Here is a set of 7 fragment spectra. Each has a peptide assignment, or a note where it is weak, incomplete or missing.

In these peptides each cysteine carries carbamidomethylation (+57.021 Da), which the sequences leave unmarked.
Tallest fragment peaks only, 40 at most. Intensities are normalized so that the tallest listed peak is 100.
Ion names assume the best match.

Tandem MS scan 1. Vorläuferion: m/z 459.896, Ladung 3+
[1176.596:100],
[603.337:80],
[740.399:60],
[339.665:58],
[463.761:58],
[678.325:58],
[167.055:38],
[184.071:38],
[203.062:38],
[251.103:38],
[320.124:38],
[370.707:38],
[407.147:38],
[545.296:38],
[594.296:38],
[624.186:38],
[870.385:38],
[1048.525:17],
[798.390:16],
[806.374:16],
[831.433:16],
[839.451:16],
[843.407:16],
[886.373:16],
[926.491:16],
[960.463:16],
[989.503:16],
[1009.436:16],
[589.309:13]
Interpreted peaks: 184.071 (b(2)-H2O) | 251.103 (int. SY) | 370.707 (y(8)²⁺) | 463.761 (y(10)²⁺) | 545.296 (y(11)²⁺) | 603.337 (y(7)) | 740.399 (y(8)) | 926.491 (y(10)) | 1176.596 (y(12))
Top hit: SNSYSVHGSALGAK, probability 90%
Modified residues: none; Share of listed intensity explained: 46%; Order taken from the database: S1-N2, S5-V6, G8-K14

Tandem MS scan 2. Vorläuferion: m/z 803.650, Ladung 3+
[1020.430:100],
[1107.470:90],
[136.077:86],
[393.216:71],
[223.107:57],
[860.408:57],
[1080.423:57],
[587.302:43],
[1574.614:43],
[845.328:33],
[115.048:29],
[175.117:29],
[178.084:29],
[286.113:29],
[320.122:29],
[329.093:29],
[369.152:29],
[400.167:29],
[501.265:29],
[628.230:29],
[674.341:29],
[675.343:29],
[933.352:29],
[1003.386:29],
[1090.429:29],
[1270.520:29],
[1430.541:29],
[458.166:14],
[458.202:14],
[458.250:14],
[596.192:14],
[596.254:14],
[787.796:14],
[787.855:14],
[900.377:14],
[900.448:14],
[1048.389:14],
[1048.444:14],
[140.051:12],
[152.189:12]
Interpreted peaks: 136.077 (Y immonium) | 175.117 (y(1)) | 223.107 (a(2)) | 587.302 (y(5)) | 674.341 (y(6)) | 787.796 (y(14)²⁺) | 860.408 (y(8)) | 1003.386 (y(9)-NH3) | 1020.430 (y(9)) | 1090.429 (y(10)-NH3) | 1107.470 (y(10)) | 1270.520 (y(11)) | 1430.541 (y(12)) | 1574.614 (y(14))
Top hit: YSGGGGGGGAGGGSCYSCGESGHFAR, probability 90%
Modified residues: only the fixed ones; Share of listed intensity explained: 51%; Order taken from the database: Y1-G12, G13-S14, G19-E20, G22-A25

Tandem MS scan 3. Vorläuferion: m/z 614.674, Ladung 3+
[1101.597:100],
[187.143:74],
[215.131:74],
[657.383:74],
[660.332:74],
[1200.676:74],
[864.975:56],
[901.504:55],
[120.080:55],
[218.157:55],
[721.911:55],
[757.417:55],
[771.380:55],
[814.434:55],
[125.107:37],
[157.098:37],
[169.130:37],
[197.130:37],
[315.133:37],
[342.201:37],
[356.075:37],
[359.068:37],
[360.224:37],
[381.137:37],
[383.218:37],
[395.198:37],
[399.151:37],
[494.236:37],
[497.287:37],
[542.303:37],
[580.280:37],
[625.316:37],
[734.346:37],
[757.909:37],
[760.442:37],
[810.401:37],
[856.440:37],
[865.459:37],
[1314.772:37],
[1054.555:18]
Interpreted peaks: 187.143 (a(2)) | 197.130 (b(2)-H2O) | 342.201 (int. EIV) | 360.224 (y(4)) | 497.287 (y(5)) | 542.303 (y(10)-H2O²⁺) | 625.316 (b(6)-NH3) | 657.383 (y(12)²⁺) | 721.911 (y(13)²⁺) | 757.417 (y(14)²⁺) | 771.380 (y(7)-NH3) | 814.434 (y(15)²⁺) | 856.440 (y(16)-NH3²⁺) | 864.975 (y(16)²⁺) | 901.504 (y(8)) | 1101.597 (y(10)) | 1200.676 (y(11))
Top hit: LTNAEIVSLLQYHAAAK, probability 99%
Modified residues: none; Share of listed intensity explained: 49%; Order taken from the database: S8-L9, L10-Y12, A14-K17

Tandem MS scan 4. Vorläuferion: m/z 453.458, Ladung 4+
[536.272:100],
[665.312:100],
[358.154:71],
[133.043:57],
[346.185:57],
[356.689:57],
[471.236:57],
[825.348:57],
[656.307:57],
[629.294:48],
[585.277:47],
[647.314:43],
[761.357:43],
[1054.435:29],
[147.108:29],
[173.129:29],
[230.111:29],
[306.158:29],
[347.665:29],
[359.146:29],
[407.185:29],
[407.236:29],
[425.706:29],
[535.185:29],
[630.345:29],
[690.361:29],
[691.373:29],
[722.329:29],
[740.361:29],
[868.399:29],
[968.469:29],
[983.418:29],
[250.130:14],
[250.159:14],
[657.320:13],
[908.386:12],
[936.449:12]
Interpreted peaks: 133.043 (C(cam) immonium) | 358.154 (b(3)) | 407.236 (y(3)) | 471.236 (b(4)) | 536.272 (y(4)) | 585.277 (b(5)) | 647.314 (y(5)-H2O) | 656.307 (b(6)) | 665.312 (y(5)) | 825.348 (y(6)) | 868.399 (b(9)-NH3) | 908.386 (y(7)-H2O) | 968.469 (b(10)-H2O) | 983.418 (y(8)) | 1054.435 (y(9))
Top hit: GHYLNATAGTCEEM(+15.99)IK, probability 65%; or GHYLNATAGTCEEM(+15.99)LK, probability 35%

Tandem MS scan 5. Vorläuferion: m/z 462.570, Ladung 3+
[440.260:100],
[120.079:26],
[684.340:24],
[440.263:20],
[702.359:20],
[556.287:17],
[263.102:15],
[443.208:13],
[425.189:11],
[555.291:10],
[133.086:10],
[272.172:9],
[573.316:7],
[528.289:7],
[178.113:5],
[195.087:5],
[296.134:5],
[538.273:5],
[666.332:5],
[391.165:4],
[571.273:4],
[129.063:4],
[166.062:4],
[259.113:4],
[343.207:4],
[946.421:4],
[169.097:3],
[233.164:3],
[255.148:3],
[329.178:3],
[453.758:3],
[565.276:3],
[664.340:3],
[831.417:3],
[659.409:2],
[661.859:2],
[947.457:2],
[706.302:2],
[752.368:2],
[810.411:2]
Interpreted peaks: 120.079 (F immonium) | 169.097 (int. PA) | 195.087 (b(2)) | 255.148 (y(2)-NH3) | 263.102 (int. FD) | 272.172 (y(2)) | 296.134 (b(3)) | 343.207 (y(3)) | 425.189 (b(4)-H2O) | 440.263 (y(4)) | 443.208 (b(4)) | 538.273 (b(5)-H2O) | 555.291 (y(5)) | 556.287 (b(5)) | 666.332 (b(6)-H2O) | 684.340 (b(6)) | 702.359 (y(6)) | 831.417 (b(7))
Top hit: GHTFIQFDPAPR, probability 99%
Modified residues: none; Share of listed intensity explained: 52%; Order taken from the database: G1-H2, P11-R12

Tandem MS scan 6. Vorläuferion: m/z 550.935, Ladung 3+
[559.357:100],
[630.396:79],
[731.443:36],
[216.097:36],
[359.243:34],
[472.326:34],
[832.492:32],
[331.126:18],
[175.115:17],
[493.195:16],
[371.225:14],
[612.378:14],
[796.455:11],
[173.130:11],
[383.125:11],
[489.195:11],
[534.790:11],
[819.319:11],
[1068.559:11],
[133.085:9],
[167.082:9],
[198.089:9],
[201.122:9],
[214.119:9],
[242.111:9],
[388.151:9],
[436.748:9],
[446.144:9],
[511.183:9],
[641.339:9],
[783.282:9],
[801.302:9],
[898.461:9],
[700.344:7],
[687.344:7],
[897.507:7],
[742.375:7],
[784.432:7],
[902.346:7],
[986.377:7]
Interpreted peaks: 173.130 (int. SI-CO) | 198.089 (b(2)-H2O) | 201.122 (int. SI) | 216.097 (b(2)) | 331.126 (b(3)) | 359.243 (y(3)) | 472.326 (y(4)) | 489.195 (b(5)) | 559.357 (y(5)) | 630.396 (y(6)) | 731.443 (y(7)) | 801.302 (b(9)-H2O) | 819.319 (b(9)) | 832.492 (y(8)) | 902.346 (b(10)-H2O)
Top hit: TNDSAGDGTTTASILAR, probability 99%
Modified residues: none; Share of listed intensity explained: 64%; Order taken from the database: T1-N2, S4-A5, G6-T9, L15-R17

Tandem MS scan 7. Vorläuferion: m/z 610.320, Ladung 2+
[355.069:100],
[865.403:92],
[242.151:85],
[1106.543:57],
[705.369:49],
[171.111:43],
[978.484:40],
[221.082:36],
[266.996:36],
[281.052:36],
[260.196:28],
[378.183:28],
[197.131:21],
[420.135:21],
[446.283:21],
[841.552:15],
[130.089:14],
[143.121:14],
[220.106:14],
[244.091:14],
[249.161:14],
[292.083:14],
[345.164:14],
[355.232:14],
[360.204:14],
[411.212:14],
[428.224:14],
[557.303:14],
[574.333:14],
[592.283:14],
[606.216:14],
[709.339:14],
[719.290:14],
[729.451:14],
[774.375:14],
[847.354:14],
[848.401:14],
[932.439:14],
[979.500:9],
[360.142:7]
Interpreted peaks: 143.121 (a(2)) | 171.111 (b(2)) | 242.151 (b(3)) | 260.196 (y(2)) | 355.232 (b(4)) | 420.135 (int. CMQ) | 428.224 (int. QWL) | 557.303 (y(4)-NH3) | 574.333 (y(4)) | 606.216 (int. CMQW) | 705.369 (y(5)) | 865.403 (y(6)) | 978.484 (y(7)) | 1106.543 (y(9))
Top hit: LGALCMQWLK, probability 99%
Modified residues: only the fixed ones; Share of listed intensity explained: 48%; Order taken from the database: Q7-W8, L9-K10

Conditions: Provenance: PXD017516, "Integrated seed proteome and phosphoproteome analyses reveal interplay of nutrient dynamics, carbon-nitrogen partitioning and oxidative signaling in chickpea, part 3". This one is from Cicer arietinum. Phosphoproteome study of chickpea seeds across three sequential developmental phases (nutrient synthesis, accumulation and utilization), spanning the photoheterotrophic developing seed to mature and germinating seeds. TiO2-enriched phosphopeptides from each phase were analysed in triplicate. The protease used was trypsin. The experiment used TripleTOF 6600 as its mass spectrometer.